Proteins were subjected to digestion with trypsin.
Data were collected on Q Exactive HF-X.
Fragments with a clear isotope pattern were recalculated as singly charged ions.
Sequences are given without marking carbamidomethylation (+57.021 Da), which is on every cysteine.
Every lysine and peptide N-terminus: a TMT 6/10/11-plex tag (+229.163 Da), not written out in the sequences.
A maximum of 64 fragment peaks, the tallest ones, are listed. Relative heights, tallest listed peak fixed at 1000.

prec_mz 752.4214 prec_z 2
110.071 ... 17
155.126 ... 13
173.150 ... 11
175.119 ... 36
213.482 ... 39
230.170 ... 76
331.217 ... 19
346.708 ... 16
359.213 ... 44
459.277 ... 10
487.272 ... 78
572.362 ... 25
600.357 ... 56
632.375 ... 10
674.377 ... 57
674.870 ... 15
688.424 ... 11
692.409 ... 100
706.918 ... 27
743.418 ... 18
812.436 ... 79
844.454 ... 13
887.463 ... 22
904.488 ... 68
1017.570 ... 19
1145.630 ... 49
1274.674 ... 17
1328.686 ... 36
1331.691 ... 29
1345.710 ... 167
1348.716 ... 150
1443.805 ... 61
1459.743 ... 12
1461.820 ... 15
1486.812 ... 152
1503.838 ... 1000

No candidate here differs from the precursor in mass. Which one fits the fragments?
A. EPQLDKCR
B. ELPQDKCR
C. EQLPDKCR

C, that is, EQLPDKCR.

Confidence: very high, 99%
Labelled peaks:
y1: 175.119
tag ion: 230.170
a1: 331.217
b1: 359.213
a2: 459.277
b2: 487.272
a3: 572.362
b3: 600.357
y3: 692.409
prec-H2O^2: 743.418
b5: 812.436
y5-NH3: 887.463
y5: 904.488
y6: 1017.570
y7: 1145.630
prec: 1503.838